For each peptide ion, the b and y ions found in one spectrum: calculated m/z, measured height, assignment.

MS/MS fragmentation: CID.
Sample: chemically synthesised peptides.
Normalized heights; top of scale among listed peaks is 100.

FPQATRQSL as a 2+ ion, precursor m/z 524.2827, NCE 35
219.134 / 8 y2
245.128 / 10 b2
347.193 / 3 y3
351.190 / 2 b6(2+)
373.187 / 6 b3
402.222 / 9 y7(2+)
415.219 / 6 b7(2+)
444.224 / 29 b4
450.749 / 100 y8(2+)
458.735 / 100 b8(2+)
503.294 / 7 y4
545.272 / 2 b5
604.341 / 17 y5
675.378 / 30 y6
701.373 / 6 b6
803.437 / 34 y7
829.432 / 4 b7
900.490 / 4 y8
916.464 / 8 b8

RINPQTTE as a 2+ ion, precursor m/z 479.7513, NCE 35
148.060 / 20 y1
249.108 / 55 y2
270.192 / 5 b2
350.156 / 30 y3
384.235 / 100 b3
406.225 / 15 b7(2+)
575.267 / 90 y5
609.347 / 45 b5
689.310 / 10 y6
710.394 / 80 b6
811.442 / 65 b7

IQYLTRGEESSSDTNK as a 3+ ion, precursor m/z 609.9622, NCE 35
242.150 / 10 b2
362.203 / 1 y3
405.213 / 3 b3
481.259 / 2 b8(2+)
545.780 / 3 b9(2+)
564.262 / 2 y5
589.296 / 2 b10(2+)
651.294 / 2 y6
655.795 / 5 y12(2+)
712.337 / 13 y13(2+)
738.326 / 3 y7
793.868 / 100 y14(2+)
857.898 / 5 y15(2+)
867.369 / 2 y8

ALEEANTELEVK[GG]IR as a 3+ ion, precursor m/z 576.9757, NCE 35
185.128 / 5 b2
288.203 / 2 y2
314.171 / 2 b3
315.208 / 2 y4(2+)
379.730 / 1 y5(2+)
436.272 / 2 y6(2+)
443.214 / 2 b4
514.251 / 2 b5
530.341 / 5 y3
551.317 / 3 y8(2+)
608.338 / 5 y9(2+)
629.409 / 4 y4
643.857 / 11 y10(2+)
708.378 / 13 y11(2+)
758.452 / 3 y5
772.899 / 100 y12(2+)
858.384 / 2 b8
871.536 / 2 y6

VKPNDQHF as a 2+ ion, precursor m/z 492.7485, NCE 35
228.171 / 41 b2
379.167 / 7 y6(2+)
410.209 / 15 b7(2+)
431.204 / 11 y3
443.214 / 7 y7(2+)
554.293 / 22 b5
757.326 / 100 y6

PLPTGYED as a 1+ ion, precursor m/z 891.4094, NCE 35
409.245 / 1 b4
466.266 / 1 b5
629.329 / 12 b6
681.273 / 100 y6
758.372 / 17 b7
794.357 / 3 y7

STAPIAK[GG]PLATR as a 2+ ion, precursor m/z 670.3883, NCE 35
276.167 / 1 y2
347.204 / 2 y3
435.761 / 3 y7(2+)
470.261 / 1 b5
541.298 / 100 b6
557.341 / 29 y5
576.348 / 27 y10(2+)
783.436 / 13 b7
799.478 / 10 y6
870.516 / 13 y7
983.600 / 2 y8
1064.610 / 1 b10
1080.652 / 6 y9

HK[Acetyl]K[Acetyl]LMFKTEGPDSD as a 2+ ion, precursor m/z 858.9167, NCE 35
308.172 / 19 b2
433.157 / 15 y4
478.277 / 4 b3
490.178 / 38 y5
498.219 / 3 y9(2+)
499.286 / 2 b7(2+)
549.810 / 3 b8(2+)
563.740 / 5 y10(2+)
591.361 / 20 b4
614.331 / 11 b9(2+)
619.221 / 11 y6
620.282 / 3 y11(2+)
642.842 / 3 b10(2+)
691.368 / 4 b11(2+)
705.334 / 4 y12(2+)
720.268 / 19 y7
722.402 / 29 b5
748.882 / 100 b12(2+)
790.387 / 29 y13(2+)
792.398 / 31 b13(2+)
848.363 / 23 y8
869.470 / 32 b6
995.432 / 32 y9
997.565 / 24 b7
1098.613 / 6 b8
1126.472 / 27 y10
1227.655 / 35 b9
1239.556 / 22 y11
1284.677 / 13 b10
1409.662 / 37 y12
1579.767 / 5 y13

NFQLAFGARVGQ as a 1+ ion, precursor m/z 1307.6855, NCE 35
390.177 / 4 b3
459.267 / 5 y4
503.261 / 6 b4
530.305 / 2 y5
574.298 / 5 b5
587.326 / 8 y6
721.367 / 3 b6
734.394 / 13 y7
778.388 / 3 b7
805.432 / 13 y8
849.425 / 10 b8
918.516 / 21 y9
1005.526 / 59 b9
1046.574 / 15 y10
1104.595 / 11 b10
1161.616 / 100 b11
1193.643 / 19 y11

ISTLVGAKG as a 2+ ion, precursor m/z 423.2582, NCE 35
201.123 / 31 b2
204.134 / 7 y2
272.676 / 2 y6(2+)
275.171 / 5 y3
302.171 / 5 b3
323.200 / 7 y7(2+)
332.193 / 58 y4
366.716 / 4 y8(2+)
385.742 / 35 b8(2+)
415.255 / 15 b4
431.261 / 47 y5
514.324 / 40 b5
544.345 / 22 y6
571.345 / 4 b6
642.382 / 15 b7
645.393 / 100 y7
732.425 / 36 y8

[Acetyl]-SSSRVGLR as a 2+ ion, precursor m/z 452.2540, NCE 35
175.119 / 73 y1
217.082 / 2 b2
222.650 / 1 y4(2+)
288.203 / 7 y2
300.701 / 7 y5(2+)
304.114 / 4 b3
308.656 / 1 b6(2+)
344.217 / 12 y6(2+)
345.224 / 69 y3
365.198 / 4 b7(2+)
387.733 / 23 y7(2+)
444.293 / 92 y4
460.215 / 22 b4
559.283 / 15 b5
600.394 / 11 y5
616.305 / 21 b6
687.426 / 2 y6
729.389 / 100 b7
774.458 / 2 y7